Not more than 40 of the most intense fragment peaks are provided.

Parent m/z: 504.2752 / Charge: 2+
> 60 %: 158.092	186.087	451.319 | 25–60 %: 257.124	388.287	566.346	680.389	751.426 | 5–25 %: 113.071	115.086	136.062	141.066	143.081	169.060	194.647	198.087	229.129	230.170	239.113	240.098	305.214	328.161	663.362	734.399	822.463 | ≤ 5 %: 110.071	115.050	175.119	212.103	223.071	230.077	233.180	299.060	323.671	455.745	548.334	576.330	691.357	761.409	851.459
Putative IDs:
1. NAAANDK(tmtpro), 0.99
Chemical formula: C35[13C]7H71N11[15N]2O15 | Matched intensity: 80% | Backbone bonds with an ion: 5 of 6 | Neutral mass: 1006.536 Da | Order not shown by the fragments: N1-A2
Assignments: y1 = 451.319 | y2 = 566.346 | y3 = 680.389 | y4 = 751.426 | y5 = 822.463 | b2 = 186.087 | b3 = 257.124 | b4 = 328.161 | y2-H2O = 548.334 | y3-NH3 = 663.362 | y4-NH3 = 734.399 | b2-NH3 = 169.060 | b3-H2O = 239.113 | b3-NH3 = 240.098 | a2 = 158.092 | a3 = 229.129 | internal AA-CO = 115.086 | internal AA = 143.081 | internal ND = 230.077 | intact tag = 305.214

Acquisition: Sample organism: Rattus norvegicus. Conditions of this sample: material: hippocampus; time: aged (70 weeks old at start); extract: phosphopeptide enrichment; tmt mix: ethanol gavage and water gavage rats; fraction: 11. The sample was digested using trypsin. Data acquired on Q Exactive HF.